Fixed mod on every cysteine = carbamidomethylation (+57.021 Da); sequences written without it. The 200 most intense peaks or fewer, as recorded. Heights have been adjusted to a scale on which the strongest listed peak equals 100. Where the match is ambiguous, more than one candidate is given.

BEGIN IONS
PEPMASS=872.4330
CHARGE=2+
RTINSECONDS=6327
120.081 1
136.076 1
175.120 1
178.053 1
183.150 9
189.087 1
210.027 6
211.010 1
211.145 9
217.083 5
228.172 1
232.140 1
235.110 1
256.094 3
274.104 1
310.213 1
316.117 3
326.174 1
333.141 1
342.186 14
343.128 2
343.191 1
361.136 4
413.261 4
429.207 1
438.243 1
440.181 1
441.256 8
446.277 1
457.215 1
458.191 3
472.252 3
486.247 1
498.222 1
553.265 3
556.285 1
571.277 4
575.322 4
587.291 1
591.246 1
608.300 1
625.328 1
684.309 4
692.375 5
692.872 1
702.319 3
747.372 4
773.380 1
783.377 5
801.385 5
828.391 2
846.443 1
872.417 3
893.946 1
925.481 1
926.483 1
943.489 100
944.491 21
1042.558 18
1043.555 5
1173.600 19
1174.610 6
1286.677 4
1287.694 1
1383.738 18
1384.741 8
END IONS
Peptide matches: {"DTGSPIMVPVGDETLGR": "99%"}
Molecular formula: C73H122N20O27S | Calculated mass: 1742.8509 Da | Matched intensity: 89% | Neutral mass: 1742.851 Da
Fragment matches:
* 943.49 = y9
* 944.49 = y9 isotope
* 1173.60 = y11
* 1042.56 = y10
* 1383.74 = y13
* 342.19 = PIM internal
* 211.15 = PI internal
* 183.15 = PI-CO internal
* 441.26 = PIMV internal
* 1384.74 = y13 isotope
* 1174.61 = y11 isotope
* 783.38 = b8-H2O
* 1043.56 = y10 isotope
* 692.38 = y13++
* 801.39 = b8
* 217.08 = b2
* 575.32 = y5
* 361.14 = b4
* 1286.68 = y12
* 684.31 = b7-H2O
* 747.37 = y7
* 571.28 = b6
* 553.27 = b6-H2O
* 702.32 = b7
* 458.19 = b5
* 256.09 = b3-H2O
* 472.25 = y9++
* 343.13 = b4-H2O
* 925.48 = y9-H2O
* 692.87 = y13++ isotope
* 274.10 = b3
* 175.12 = y1
* 926.48 = y9-H2O isotope
* 189.09 = a2
* 333.14 = a4
* 446.28 = y4
* 343.19 = PIM internal isotope
* 846.44 = y8
* 232.14 = y2
* 498.22 = PVGDE internal
* 440.18 = b5-H2O

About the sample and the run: Proteolysis: trypsin. Run on Q Exactive.